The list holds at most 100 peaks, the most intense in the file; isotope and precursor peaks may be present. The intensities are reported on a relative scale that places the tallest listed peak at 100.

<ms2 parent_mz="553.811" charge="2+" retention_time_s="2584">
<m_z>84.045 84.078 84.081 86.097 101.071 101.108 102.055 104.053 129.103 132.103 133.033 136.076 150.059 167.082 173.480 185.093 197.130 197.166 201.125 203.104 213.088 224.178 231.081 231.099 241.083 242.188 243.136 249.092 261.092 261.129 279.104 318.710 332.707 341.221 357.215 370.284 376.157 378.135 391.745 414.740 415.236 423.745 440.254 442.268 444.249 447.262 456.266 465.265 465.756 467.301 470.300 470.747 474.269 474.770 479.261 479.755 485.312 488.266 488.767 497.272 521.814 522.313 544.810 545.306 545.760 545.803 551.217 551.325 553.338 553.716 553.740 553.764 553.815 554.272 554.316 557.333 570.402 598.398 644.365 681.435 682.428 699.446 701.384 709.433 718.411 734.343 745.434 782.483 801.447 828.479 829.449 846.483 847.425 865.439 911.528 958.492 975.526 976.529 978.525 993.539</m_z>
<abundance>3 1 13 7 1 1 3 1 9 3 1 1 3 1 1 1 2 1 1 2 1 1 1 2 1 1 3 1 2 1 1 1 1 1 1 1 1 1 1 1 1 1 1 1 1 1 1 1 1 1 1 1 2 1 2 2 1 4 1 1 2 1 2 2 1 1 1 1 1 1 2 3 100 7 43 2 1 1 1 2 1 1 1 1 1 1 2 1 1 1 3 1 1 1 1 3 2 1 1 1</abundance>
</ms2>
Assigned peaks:
y1: 132.103
y7: 865.439
y8: 978.525
b2: 242.188
b3: 370.284
b4: 485.312
b5: 598.398
b6: 745.434
b7: 846.483
b7++: 423.745
b8: 975.526
b8++: 488.266
y2-H2O: 243.136
y7-CH4SO: 801.447
y7-H2O: 847.425
b2-H2O: 224.178
b4-H2O: 467.301
b6-CH4SO: 681.435
b7-CH4SO: 782.483
b7-H2O: 828.479
b7-NH3: 829.449
b7-H2O++: 414.740
b7-NH3++: 415.236
b8-CH4SO: 911.528
b8-NH3: 958.492
b8-H2O++: 479.261
b8-NH3++: 479.755
a1: 101.108
a5: 570.402
prec-CH4SO++: 521.814
prec-H2O++: 544.810
prec++: 553.815
internal-LKD: 357.215
internal-DIM[+15.9949]: 376.157
internal-M[+15.9949]TE: 378.135
internal-LKDI: 470.300
immonium E-H2O: 84.045
immonium K-NH3: 84.081
immonium L/I: 86.097
immonium E: 102.055
immonium M: 104.053
b8++ iso1: 488.767
prec-CH4SO++ iso1: 522.313
prec++ iso1: 554.316
b8 iso1: 976.529
Possible identities:
1. KLKDIM[+15.9949]TEI (prob. 0.99)
Mods: oxidation on M6
Formula: C48H87N11O16S
Matched intensity: 76%
Cleavages seen: 8 of 8
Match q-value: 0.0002
Species: Homo sapiens
Measured neutral mass: 1105.607 Da
Likely interfering peptide: KLSDISGQEM/2 at m/z 554.27, with y1 150.059, y2 279.104, b4 444.249, y5 551.217, b5 557.333, b6 644.365, b7 701.384

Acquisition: The biological material was derived from Homo sapiens. Conditions of this sample: run type: fraction series; strain: SK-N-MC expressing HLA-A*02:01; material: cells; health: Ewing sarcoma; treatment: interferon gamma; dose: 100 IU/mL; time: 24 h; extract: HLA class I peptides (bb7.2 immunoprecipitation); fraction: 3. Which protease was used? None; the peptides were measured undigested. Instrument: Orbitrap Fusion (fragmentation by HCD).